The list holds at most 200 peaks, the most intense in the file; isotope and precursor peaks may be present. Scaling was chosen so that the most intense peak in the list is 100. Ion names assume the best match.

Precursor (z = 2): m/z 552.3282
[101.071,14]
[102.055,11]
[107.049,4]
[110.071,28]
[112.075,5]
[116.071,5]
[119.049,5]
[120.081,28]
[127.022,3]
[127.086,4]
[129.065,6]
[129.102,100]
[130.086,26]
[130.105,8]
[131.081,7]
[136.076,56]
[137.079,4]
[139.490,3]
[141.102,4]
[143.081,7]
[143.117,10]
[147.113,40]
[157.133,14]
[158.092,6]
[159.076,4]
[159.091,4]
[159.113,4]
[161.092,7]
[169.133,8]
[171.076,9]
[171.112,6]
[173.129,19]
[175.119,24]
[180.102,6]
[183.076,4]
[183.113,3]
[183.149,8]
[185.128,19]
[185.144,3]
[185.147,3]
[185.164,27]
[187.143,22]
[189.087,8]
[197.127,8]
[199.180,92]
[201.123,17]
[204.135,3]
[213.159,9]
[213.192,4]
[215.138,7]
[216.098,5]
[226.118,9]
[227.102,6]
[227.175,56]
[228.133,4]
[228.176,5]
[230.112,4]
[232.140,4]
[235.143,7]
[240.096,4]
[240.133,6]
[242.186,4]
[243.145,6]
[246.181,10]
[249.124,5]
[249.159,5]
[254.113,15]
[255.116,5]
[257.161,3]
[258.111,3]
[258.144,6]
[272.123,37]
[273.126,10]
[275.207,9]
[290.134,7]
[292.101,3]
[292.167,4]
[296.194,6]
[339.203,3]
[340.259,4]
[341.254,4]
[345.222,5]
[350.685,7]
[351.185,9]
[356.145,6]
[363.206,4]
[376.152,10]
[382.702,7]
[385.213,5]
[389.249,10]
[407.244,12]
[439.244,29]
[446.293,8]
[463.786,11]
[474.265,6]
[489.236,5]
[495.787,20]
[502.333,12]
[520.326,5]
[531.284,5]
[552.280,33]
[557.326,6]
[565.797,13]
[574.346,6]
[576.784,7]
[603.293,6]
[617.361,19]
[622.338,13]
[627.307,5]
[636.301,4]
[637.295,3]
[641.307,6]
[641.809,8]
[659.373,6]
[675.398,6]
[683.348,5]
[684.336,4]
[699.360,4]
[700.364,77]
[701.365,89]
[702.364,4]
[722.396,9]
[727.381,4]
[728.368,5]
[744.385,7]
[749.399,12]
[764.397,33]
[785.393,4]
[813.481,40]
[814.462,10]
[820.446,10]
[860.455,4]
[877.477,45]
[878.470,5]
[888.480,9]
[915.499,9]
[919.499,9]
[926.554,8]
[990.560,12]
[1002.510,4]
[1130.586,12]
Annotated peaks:
  129.102 y1-H2O
  130.086 y1-NH3
  130.105 y1-H2O+i
  147.113 y1
  199.180 a2
  227.175 b2
  228.176 b2+i
  275.207 y2
  340.259 b3
  376.152 int(LM[Oxidation]D)
  382.702 y6^2
  389.249 y3
  407.244 y7-CH4SO^2
  439.244 y7^2
  463.786 y8-CH4SO^2
  489.236 int(LLM[Oxidation]D)
  495.787 y8^2
  502.333 y4
  520.326 precursor-CH4SO^2
  617.361 y5
  764.397 y6
  813.481 y7-CH4SO
  860.455 y7-NH3
  877.477 y7
  990.560 y8
Sequence: ILLM[Oxidation]DLNKK - 99%
Elemental formula: C49H90N12O14S; Precursor error: -0.2 ppm; Intensity explained: 35%; Cleavages seen: 8 of 8; Protein: Serum paraoxonase/arylesterase 1 (Pon1, P52430); Precursor neutral mass: 1102.642 Da; Order not shown by the fragments: none
Likely also present: TSTIPEELGR, 2+, precursor 551.79. Ions: y1 175.119, b2 189.087, y2 232.140, b3 290.134, y3 345.222, y4 474.265, y6 700.364

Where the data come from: Biological source: Mus musculus. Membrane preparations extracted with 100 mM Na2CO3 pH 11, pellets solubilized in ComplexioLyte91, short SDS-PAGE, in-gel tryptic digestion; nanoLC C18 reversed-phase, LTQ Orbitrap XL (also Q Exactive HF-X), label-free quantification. Conditions of this sample: genotype: wild type; material: lung; extract: integral membrane fraction (carbonate-extracted); time: adult. Protease: trypsin.